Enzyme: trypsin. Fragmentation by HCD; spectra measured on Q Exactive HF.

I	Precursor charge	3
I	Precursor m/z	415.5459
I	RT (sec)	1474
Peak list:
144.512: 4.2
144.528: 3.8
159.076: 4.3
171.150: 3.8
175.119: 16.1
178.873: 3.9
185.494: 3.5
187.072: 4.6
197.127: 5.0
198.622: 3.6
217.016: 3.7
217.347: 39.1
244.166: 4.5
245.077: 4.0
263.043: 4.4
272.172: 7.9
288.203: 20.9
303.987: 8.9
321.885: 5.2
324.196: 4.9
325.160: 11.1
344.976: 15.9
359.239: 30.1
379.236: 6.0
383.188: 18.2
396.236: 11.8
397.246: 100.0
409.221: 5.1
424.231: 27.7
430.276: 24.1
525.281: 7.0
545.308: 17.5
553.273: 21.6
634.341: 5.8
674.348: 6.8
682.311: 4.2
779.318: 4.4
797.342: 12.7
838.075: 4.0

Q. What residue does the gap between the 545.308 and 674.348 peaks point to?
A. Between the peaks lies a gap of 129.040, matching glutamate (E), for which the residue mass is 129.043.

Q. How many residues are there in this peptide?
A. Peptide length = 11 residues.

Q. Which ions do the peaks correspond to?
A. 175.119 [y1 +R], 288.203 [y2 +L], 359.239 [y3 +A], 430.276 [y4 +A], 545.308 [y5 +D], 674.348 [y6 +E], 187.072 [b2 +EG], 325.160 [b3-H2O], 424.231 [b4-H2O], 553.273 [b5-H2O], 682.311 [b6-H2O], 797.342 [b7-H2O], 159.076 [a2], 245.077 [int ED]

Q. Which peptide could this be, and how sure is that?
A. EGRVEEDAALR
Posterior probability: 0.99
Could also be: -

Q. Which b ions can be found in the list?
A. b2.

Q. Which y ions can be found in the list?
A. y1, y2, y3, y4, y5 and y6.

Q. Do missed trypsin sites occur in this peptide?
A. The chain stayed uncut after R3, which makes 1.

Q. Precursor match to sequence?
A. m/z (calc) = 415.5458; error = +0.2 ppm.